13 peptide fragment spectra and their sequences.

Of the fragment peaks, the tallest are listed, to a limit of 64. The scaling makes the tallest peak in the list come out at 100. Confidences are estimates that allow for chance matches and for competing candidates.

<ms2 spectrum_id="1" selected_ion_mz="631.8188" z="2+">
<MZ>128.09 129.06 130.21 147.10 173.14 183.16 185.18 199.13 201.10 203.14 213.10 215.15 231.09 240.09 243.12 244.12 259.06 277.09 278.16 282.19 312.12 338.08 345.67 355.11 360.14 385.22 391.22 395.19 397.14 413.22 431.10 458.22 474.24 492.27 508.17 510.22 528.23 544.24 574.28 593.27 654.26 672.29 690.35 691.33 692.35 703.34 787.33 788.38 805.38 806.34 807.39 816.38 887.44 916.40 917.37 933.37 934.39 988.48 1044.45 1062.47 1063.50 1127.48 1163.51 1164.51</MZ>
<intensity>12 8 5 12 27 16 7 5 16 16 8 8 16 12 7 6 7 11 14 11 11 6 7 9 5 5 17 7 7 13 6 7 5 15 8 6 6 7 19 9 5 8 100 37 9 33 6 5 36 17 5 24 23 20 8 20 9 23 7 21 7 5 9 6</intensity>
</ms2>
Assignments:
ion	m/z
y1	147.10
a2	173.14
b2-18	183.16
b2	201.10
y2	278.16
b3-18	312.12
y6^2	345.67
y3	391.22
b4	458.22
y4-18	474.24
y4	492.27
y5	593.27
y6-18	672.29
y6	690.35
y6 iso1	691.33
y7-18	787.33
y7	805.38
y7 iso1	806.34
y8-17	916.40
y8-17 iso1	917.37
y8	933.37
y8 iso1	934.39
y9-18	1044.45
y9	1062.47
y9 iso1	1063.50
y10	1163.51
y10 iso1	1164.51
Assignment: VTEQDPTTLMK
How sure: secure
Theoretical neutral mass: 1261.6224 Da
Bonds covered: 10 of 10

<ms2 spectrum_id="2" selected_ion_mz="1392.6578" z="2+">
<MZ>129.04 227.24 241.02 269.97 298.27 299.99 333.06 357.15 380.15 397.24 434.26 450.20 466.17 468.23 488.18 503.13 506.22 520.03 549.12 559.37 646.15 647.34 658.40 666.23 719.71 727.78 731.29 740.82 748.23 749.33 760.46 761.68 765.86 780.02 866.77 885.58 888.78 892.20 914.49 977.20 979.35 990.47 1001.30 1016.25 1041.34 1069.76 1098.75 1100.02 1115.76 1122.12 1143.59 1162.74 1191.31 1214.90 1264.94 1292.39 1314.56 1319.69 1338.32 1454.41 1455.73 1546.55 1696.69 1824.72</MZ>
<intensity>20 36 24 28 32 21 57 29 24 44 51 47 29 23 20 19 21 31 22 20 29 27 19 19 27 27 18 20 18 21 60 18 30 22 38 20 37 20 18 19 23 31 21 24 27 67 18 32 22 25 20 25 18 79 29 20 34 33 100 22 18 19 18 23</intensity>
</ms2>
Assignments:
ion	m/z
y3	333.06
y4	434.26
y5	549.12
y6	646.15
y13^2	727.78
a7	749.33
y7	760.46
y13	1454.41
Assignment: LAEYQTAIAQIQYNNTSDNPDTSAR
How sure: probable
Theoretical neutral mass: 2783.2998 Da
Bonds covered: 6 of 24

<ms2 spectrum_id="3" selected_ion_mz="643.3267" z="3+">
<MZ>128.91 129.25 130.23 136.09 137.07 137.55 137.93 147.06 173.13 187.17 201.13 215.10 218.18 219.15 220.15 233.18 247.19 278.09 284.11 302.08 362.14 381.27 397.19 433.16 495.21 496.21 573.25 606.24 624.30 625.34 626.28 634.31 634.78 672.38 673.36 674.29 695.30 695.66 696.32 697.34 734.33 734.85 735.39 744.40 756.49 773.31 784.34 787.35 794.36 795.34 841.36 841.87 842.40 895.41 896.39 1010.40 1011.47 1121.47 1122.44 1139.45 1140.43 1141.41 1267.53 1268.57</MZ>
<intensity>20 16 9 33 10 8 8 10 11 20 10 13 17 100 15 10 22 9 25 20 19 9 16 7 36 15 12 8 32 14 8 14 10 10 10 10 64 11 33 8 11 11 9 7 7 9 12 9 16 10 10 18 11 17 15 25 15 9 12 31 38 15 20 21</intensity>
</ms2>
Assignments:
ion	m/z
imm(Y)	136.09
y1	147.06
y2-17	201.13
y2	218.18
a2	219.15
b2	247.19
b3	362.14
y3	381.27
a4	433.16
y5	495.21
y5 iso1	496.21
y6-18	606.24
y6	624.30
y6 iso1	625.34
y12^2	634.31
y7	695.30
y14^2	734.85
y15^2	784.34
y8	794.36
y8 iso1	795.34
y16^2	841.87
y9	895.41
y10	1010.40
y10 iso1	1011.47
y11-18	1121.47
y11-17	1122.44
y11	1139.45
y12	1267.53
Assignment: FVDVSLKEDTVAEGGYAK
How sure: secure
Theoretical neutral mass: 1926.9575 Da
Bonds covered: 14 of 17

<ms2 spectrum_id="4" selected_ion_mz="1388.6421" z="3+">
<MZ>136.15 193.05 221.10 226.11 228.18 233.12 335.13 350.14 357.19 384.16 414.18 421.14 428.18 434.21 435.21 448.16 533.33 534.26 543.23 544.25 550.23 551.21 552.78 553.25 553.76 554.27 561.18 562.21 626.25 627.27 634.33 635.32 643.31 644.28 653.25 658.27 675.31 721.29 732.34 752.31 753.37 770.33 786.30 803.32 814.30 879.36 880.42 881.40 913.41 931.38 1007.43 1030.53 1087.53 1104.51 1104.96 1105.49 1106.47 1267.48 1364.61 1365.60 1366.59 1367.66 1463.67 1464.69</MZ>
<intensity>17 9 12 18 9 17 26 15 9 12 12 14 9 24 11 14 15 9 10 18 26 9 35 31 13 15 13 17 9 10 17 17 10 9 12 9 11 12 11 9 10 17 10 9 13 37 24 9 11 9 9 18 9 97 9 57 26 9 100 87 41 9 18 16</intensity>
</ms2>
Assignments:
ion	m/z
imm(Y)	136.15
a2	193.05
b2	221.10
y3	335.13
b3	350.14
b4	421.14
y4	434.21
y5	533.33
b5	550.23
b5 iso1	551.21
y11^2	552.78
y6	634.33
y7	721.29
y14^2	732.34
y9	879.36
y9 iso1	880.42
y10	1007.43
y11-17	1087.53
y11	1104.51
y12	1267.48
y13	1364.61
y13 iso1	1365.60
y14	1463.67
y14 iso1	1464.69
Assignment: GYEAEINSYTDSYEYLQNFGENIVPYPQGTSTVVGMK
How sure: probable
Theoretical neutral mass: 4162.8994 Da
Bonds covered: 15 of 36

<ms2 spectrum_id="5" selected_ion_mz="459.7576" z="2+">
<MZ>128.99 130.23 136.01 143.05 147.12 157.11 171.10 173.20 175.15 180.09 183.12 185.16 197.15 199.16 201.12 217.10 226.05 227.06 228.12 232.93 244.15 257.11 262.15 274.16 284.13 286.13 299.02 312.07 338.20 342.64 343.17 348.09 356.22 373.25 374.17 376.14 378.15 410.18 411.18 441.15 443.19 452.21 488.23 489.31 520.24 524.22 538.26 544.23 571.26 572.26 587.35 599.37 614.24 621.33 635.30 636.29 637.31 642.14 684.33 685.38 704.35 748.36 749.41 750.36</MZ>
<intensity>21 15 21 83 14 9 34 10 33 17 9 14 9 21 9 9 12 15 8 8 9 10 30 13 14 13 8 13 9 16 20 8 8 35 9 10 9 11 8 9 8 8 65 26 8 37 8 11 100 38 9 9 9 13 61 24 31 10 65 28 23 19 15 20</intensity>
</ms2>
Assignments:
ion	m/z
a2	143.05
y1-18	157.11
b2	171.10
y1	175.15
y2-17	257.11
y2	274.16
b3	284.13
y3-17	356.22
y3	373.25
y3 iso1	374.17
y4	488.23
y4 iso1	489.31
y5	635.30
y5 iso1	636.29
y6	748.36
Assignment: GLLM(+15.99)DVVR
How sure: secure
Theoretical neutral mass: 917.5004 Da
Bonds covered: 6 of 7

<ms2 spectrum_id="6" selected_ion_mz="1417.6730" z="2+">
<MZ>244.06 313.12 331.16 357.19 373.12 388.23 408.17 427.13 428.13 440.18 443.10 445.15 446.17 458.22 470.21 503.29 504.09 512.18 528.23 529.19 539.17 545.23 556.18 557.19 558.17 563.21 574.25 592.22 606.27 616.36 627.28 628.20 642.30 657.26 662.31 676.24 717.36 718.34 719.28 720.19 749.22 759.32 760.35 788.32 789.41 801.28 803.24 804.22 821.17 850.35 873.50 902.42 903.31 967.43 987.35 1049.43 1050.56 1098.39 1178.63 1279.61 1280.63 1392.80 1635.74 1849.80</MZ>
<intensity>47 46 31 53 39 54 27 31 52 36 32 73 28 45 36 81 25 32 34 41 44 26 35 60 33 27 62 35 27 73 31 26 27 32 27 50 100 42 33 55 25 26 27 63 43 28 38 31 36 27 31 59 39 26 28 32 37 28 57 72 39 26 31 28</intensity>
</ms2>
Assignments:
ion	m/z
b3-17	313.12
y3	388.23
b4-18	427.13
b4-17	428.13
b4	445.15
b4 iso1	446.17
y4	503.29
y4 iso1	504.09
b5-18	556.18
b5-17	557.19
b5	574.25
y5	616.36
y6	717.36
y6 iso1	718.34
b6-17	720.19
y7	788.32
y8	902.42
y8 iso1	903.31
b8-18	967.43
y9 or y18^2	1049.43
y10	1178.63
y11	1279.61
y11 iso1	1280.63
y12	1392.80
y14	1635.74
y16	1849.80
Assignment: NSQDEYTFTINELTEFNATLDQIK
How sure: secure
Theoretical neutral mass: 2833.3294 Da
Bonds covered: 13 of 23

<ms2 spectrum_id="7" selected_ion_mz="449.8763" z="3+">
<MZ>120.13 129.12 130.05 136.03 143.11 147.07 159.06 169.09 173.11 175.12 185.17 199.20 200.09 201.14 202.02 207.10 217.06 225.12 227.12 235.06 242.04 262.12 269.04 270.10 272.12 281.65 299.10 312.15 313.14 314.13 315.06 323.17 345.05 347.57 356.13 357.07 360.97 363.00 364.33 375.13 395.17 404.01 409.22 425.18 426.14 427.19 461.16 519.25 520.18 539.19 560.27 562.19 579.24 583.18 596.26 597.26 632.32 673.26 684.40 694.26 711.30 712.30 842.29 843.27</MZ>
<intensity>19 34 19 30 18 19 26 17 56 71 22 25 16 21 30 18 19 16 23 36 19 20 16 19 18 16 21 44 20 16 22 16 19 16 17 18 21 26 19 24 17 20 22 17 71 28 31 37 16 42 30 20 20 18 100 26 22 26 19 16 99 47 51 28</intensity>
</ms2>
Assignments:
ion	m/z
y1	175.12
b2-18	217.06
b2	235.06
y4^2	270.10
y2	312.15
y6^2	356.13
b4-18	375.13
y3	426.14
y3 iso1	427.19
y4	539.19
y5-17	579.24
y5	596.26
y5 iso1	597.26
y6	711.30
y6 iso1	712.30
y7	842.29
y7 iso1	843.27
Assignment: M(+15.99)SASLMDGLNHR
How sure: secure
Theoretical neutral mass: 1346.6071 Da
Bonds covered: 8 of 11

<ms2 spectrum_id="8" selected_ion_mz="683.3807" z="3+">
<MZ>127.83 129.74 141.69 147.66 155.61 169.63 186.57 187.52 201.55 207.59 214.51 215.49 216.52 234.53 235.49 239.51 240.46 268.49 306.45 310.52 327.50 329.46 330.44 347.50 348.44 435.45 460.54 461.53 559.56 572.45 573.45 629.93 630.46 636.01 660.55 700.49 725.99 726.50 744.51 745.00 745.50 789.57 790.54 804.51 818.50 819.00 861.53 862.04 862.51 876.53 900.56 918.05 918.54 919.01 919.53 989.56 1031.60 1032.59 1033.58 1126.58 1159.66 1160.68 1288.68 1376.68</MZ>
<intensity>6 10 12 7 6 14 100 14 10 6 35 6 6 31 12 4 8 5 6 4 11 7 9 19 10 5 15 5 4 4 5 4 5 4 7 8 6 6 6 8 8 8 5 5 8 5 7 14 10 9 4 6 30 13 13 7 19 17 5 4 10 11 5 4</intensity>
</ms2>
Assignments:
ion	m/z
a2	186.57
b2	214.51
y2	234.53
b3-17	310.52
b3	327.50
y3-18	329.46
y3-17	330.44
y3	347.50
y4	460.54
y4 iso1	461.53
y5	559.56
y6	660.55
b13^2	745.50
y7	789.57
y7 iso1	790.54
y9	1031.60
Assignment: NVLSFAEQKLEETVLLSK
How sure: secure
Theoretical neutral mass: 2047.1201 Da
Bonds covered: 9 of 17

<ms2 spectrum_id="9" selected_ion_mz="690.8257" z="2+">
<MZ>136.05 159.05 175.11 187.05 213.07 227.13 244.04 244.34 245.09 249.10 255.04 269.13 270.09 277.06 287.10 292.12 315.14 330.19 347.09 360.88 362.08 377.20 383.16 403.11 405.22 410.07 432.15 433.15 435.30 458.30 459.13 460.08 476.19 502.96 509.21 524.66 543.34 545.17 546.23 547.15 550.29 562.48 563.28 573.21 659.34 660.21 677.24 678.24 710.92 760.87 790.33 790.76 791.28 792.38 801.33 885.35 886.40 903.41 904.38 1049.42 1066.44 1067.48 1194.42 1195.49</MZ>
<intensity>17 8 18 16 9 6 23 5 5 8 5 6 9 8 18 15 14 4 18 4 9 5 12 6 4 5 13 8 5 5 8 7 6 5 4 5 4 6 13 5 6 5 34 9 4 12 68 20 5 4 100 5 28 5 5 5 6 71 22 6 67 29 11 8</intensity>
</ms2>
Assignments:
ion	m/z
imm(Y)	136.05
a2	159.05
y1	175.11
b2	187.05
b3	244.04
a4	287.10
b4	315.14
y3	347.09
y4-17	459.13
y4	476.19
y5-18	545.17
y5-17	546.23
y5-17 iso1	547.15
y5	563.28
b6-18	573.21
y6-18	659.34
y6-17	660.21
y6	677.24
y6 iso1	678.24
y7	790.33
b8-17	801.33
y8-18	885.35
y8-17	886.40
y8	903.41
y8 iso1	904.38
y9-17	1049.42
y9	1066.44
y9 iso1	1067.48
y11	1194.42
y11 iso1	1195.49
Assignment: GEGAYLINSEGDR
How sure: secure
Theoretical neutral mass: 1379.6317 Da
Bonds covered: 10 of 12

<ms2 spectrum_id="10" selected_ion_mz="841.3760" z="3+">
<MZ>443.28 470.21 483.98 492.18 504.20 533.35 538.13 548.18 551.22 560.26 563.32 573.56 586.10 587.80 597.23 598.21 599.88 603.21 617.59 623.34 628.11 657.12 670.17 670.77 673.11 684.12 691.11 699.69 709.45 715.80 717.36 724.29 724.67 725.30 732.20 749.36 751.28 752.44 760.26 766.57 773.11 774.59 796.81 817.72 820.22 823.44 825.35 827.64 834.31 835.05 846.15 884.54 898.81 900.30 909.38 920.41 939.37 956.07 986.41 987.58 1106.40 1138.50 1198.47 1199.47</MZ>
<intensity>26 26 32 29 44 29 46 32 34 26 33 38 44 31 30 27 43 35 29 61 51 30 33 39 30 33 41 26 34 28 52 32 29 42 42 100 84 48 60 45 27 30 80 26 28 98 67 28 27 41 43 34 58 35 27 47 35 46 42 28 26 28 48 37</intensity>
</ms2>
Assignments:
ion	m/z
y11^3	443.28
b5-17	470.21
b6	586.10
y5	623.34
y6	724.29
y22^3	817.72
b17^2	900.30
y8	986.41
y8 iso1	987.58
b11	1138.50
y10	1198.47
y10 iso1	1199.47
Assignment: ADGKDVC(+57.02)SFSAGEPDFDTPEHIK
How sure: probable
Theoretical neutral mass: 2521.1067 Da
Bonds covered: 8 of 22

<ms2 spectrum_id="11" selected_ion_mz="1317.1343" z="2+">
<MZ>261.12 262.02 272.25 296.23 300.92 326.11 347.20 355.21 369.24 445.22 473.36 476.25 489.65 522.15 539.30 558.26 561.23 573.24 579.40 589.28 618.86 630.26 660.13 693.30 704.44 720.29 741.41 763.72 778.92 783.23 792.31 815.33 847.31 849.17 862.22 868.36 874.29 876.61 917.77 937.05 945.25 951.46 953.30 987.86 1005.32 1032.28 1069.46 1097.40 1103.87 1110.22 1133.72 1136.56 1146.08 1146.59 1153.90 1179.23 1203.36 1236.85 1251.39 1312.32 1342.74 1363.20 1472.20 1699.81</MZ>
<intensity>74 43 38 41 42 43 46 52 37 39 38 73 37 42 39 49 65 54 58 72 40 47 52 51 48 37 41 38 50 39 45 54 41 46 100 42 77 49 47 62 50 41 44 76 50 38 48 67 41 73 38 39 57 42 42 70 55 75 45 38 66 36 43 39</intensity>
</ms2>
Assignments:
ion	m/z
y2 or b2	261.12
y4	476.25
y5	589.28
b6	720.29
y12	1342.74
Assignment: YPSC(+57.02)VLVGDNSVGEFYSVALTNNK
How sure: probable
Theoretical neutral mass: 2632.2479 Da
Bonds covered: 4 of 23

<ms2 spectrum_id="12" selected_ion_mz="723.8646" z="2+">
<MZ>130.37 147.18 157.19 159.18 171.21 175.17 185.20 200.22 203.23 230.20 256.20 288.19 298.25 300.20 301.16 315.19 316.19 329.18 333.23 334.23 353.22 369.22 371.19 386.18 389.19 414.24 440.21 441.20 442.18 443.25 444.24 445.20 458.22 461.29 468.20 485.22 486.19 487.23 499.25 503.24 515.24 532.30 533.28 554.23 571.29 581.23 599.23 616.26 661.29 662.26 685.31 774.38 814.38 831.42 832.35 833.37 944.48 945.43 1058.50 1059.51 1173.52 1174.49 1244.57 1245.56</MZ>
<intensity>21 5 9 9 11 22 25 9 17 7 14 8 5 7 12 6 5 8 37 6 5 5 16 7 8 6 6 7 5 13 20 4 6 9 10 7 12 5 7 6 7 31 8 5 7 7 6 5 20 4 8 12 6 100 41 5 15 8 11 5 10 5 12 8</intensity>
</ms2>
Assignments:
ion	m/z
y1	147.18
imm(W)	159.18
a2	175.17
b2-18	185.20
b2	203.23
b3-18	256.20
y2-18	315.19
y2	333.23
b4-18	371.19
b4	389.19
y3-18	443.25
y3-17	444.24
y3-17 iso1	445.20
y3	461.29
b5-18	485.22
b5-17	486.19
b5-17 iso1	487.23
b5	503.24
y4-17	515.24
y4	532.30
y4 iso1	533.28
b6-17	599.23
b6	616.26
y5	661.29
y5 iso1	662.26
y6	774.38
y7-17	814.38
y7	831.42
y7 iso1	832.35
y8	944.48
y8 iso1	945.43
y9	1058.50
y9 iso1	1059.51
y10	1173.52
y10 iso1	1174.49
y11	1244.57
y11 iso1	1245.56
Assignment: TTADNIGLEAQWK
How sure: secure
Theoretical neutral mass: 1445.7151 Da
Bonds covered: 11 of 12

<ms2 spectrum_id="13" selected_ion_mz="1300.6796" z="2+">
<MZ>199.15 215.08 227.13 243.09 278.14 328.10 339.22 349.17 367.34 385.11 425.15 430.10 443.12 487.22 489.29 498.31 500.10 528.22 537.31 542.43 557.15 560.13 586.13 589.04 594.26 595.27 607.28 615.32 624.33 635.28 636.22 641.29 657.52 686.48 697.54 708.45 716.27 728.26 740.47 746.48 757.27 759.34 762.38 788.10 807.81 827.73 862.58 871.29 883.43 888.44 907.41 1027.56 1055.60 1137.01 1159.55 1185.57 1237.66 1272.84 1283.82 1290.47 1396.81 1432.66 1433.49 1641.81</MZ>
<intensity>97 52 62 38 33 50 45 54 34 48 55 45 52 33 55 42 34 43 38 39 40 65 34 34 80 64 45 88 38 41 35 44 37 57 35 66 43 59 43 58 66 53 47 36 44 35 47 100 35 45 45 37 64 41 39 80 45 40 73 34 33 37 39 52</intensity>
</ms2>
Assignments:
ion	m/z
a2	199.15
b2	227.13
b5	498.31
y4	537.31
y5	594.26
b7	746.48
y6	757.27
y7	871.29
y9	1055.60
y11	1283.82
y12	1396.81
Assignment: IILTGFTDVEDLVEAINYGQVYK
How sure: probable
Theoretical neutral mass: 2599.3421 Da
Bonds covered: 10 of 22

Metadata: This one is from Trichodesmium erythraeum IMS101. Trichodesmium erythraeum IMS101 was grown under replete, iron-limited, phosphorus-limited and Fe/P co-limited conditions. Cell lines had been selected under 380 or 750 ppm CO2 for about 7 years. The study compares label-free proteomes across nutrient and CO2 treatments with three biological replicates each. Conditions of this sample: strain: IMS101. Proteolysis was carried out with trypsin. Acquisition was done on Orbitrap Fusion. Fragment m/z values are accurate only to about 0.5.